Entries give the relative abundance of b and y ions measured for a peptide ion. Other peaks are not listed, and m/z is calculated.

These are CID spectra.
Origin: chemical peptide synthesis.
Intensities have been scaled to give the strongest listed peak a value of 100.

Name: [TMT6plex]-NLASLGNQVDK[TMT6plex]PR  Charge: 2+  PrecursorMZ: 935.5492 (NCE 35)
272.172	1	y2
344.213	9	b1
457.297	13	b2
528.334	14	b3
543.317	1	y7^2
571.828	1	y8^2
615.366	13	b4
628.370	5	y9^2
629.430	100	y3
707.404	1	y11^2
728.450	8	b5
744.457	5	y4
763.946	2	y12^2
785.472	5	b6
799.967	6	b11^2
843.525	4	y5
848.493	5	b12^2
899.515	8	b7
971.584	2	y6
1027.573	8	b8
1085.626	4	y7
1126.642	7	b9
1142.648	22	y8
1241.669	78	b10
1255.732	8	y9
1342.764	14	y10
1413.801	9	y11
1526.885	3	y12
1598.927	4	b11
1695.979	2	b12

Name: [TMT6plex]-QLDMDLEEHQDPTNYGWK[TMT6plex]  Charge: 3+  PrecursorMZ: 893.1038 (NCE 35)
358.229	4	b1
376.276	18	y1
448.745	1	y5^2
471.313	4	b2
547.795	4	y7^2
562.355	6	y2
586.340	17	b3
605.309	1	y8^2
619.377	22	y3
669.338	1	y9^2
670.821	22	b9^2
717.380	4	b4
734.851	20	b10^2
737.867	13	y10^2
782.440	15	y4
792.364	100	b11^2
802.389	11	y11^2
832.407	29	b5
840.890	7	b12^2
866.910	10	y12^2
896.483	2	y5
923.452	10	y13^2
945.491	7	b6
948.436	12	b14^2
980.966	3	y14^2
997.530	5	y6
1029.967	6	b15^2
1046.486	14	y15^2
1058.478	5	b16^2
1074.534	18	b7
1094.583	65	y7
1103.999	3	y16^2
1151.518	6	b17^2
1160.541	7	y17^2
1203.576	24	b8
1209.610	21	y8
1337.669	6	y9
1340.635	6	b9
1583.721	2	b11

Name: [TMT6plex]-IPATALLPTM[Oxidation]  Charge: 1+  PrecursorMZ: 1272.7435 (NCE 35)
511.344	2	b3
612.392	4	b4
683.429	14	b5
796.513	44	b6
909.597	100	b7
930.496	9	y9
1006.650	1	b8
1107.698	6	b9